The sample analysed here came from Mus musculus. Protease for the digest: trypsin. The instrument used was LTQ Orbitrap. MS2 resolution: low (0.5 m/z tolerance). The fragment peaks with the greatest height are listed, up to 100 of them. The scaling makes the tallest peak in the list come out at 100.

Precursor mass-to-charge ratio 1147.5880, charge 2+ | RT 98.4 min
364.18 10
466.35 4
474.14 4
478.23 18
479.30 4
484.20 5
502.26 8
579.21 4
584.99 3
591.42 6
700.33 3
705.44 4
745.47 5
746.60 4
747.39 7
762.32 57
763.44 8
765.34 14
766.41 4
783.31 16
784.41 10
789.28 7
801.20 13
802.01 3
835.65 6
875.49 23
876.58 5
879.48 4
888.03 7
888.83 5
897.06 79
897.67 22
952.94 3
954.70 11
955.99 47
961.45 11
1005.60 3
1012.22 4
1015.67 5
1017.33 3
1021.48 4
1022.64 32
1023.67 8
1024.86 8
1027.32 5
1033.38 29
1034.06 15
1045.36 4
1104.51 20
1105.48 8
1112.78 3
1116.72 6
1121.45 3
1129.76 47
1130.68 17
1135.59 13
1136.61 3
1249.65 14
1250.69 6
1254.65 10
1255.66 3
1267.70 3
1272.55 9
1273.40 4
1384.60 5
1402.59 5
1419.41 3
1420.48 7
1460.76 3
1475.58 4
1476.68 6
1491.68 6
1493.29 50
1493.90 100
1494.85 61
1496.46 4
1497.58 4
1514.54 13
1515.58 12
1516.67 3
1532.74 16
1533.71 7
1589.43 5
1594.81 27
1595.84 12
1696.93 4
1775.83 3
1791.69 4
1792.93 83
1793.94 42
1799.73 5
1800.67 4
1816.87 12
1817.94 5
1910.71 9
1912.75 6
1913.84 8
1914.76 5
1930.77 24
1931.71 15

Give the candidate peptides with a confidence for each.
VEGSEPTTPFNLFIGNLNPNK(+6), 99%

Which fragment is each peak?
364.18 [y3] | 474.14 [a5] | 478.23 [y4] | 479.30 [y4 M+1] | 484.20 [b5-H2O] | 502.26 [b5] | 591.42 [y5] | 700.33 [b7] | 705.44 [y6] | 747.39 [y13 2+] | 762.32 [y7] | 763.44 [y7 M+1] | 783.31 [b8-H2O] | 784.41 [b8-H2O M+1] | 801.20 [b8] | 802.01 [b8 M+1] | 875.49 [y8] | 876.58 [y8 M+1] | 897.06 [y16 2+] | 961.45 [y17 2+] | 1022.64 [y9] | 1023.67 [y9 M+1] | 1033.38 [y19 2+] | 1045.36 [b10] | 1135.59 [y10] | 1136.61 [y10 M+1] | 1249.65 [y11] | 1250.69 [y11 M+1] | 1254.65 [b12-H2O] | 1272.55 [b12] | 1273.40 [b12 M+1] | 1402.59 [b13-NH3] | 1476.68 [y13-NH3] | 1493.90 [y13] | 1494.85 [y13 M+1] | 1532.74 [b14] | 1533.71 [b14 M+1] | 1594.81 [y14] | 1595.84 [y14 M+1] | 1775.83 [y16-NH3] | 1792.93 [y16] | 1793.94 [y16 M+1] | 1816.87 [b17] | 1817.94 [b17 M+1] | 1913.84 [b18-NH3] | 1914.76 [b18-NH3 M+1] | 1930.77 [b18] | 1931.71 [b18 M+1]

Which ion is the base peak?
What appears at m/z 1493.90 is y13, namely the last 13 residues (PFNLFIGNLNPNK), charge 1+.

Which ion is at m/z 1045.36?
What appears at m/z 1045.36 is b10, namely the first 10 residues (VEGSEPTTPF), charge 1+.